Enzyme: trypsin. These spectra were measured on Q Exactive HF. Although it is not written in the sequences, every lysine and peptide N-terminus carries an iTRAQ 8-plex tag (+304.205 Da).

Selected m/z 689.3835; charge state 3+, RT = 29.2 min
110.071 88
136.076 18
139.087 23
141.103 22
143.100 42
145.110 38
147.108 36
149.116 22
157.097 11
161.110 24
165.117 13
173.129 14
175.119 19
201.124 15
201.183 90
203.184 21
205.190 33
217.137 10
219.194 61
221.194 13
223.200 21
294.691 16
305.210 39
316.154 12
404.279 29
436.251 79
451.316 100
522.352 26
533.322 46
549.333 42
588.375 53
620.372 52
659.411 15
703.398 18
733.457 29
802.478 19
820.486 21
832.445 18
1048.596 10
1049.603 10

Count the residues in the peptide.
Peptide length = 13 residues.

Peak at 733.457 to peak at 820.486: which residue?
The separation is 87.029, consistent with serine (S) at residue mass 87.032.

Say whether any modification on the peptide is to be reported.
No, nothing to report.

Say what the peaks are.
110.07 is immonium H, 173.13 is int(LS-28), 201.12 is int(LS), 294.69 is y2(2+), 305.21 is tag ion, 436.25 is b1, 451.32 is y1, 549.33 is b2, 588.38 is y2, 620.37 is b3, 703.40 is y3, 733.46 is b4, 802.48 is b5-18, 820.49 is b5, 832.45 is y4, 1048.60 is b7, 1049.60 is b7 13C

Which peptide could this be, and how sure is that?
MIALSIDSVEDHK
Est. probability: 99%
Not ruled out: none found

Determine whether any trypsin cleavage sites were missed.
None.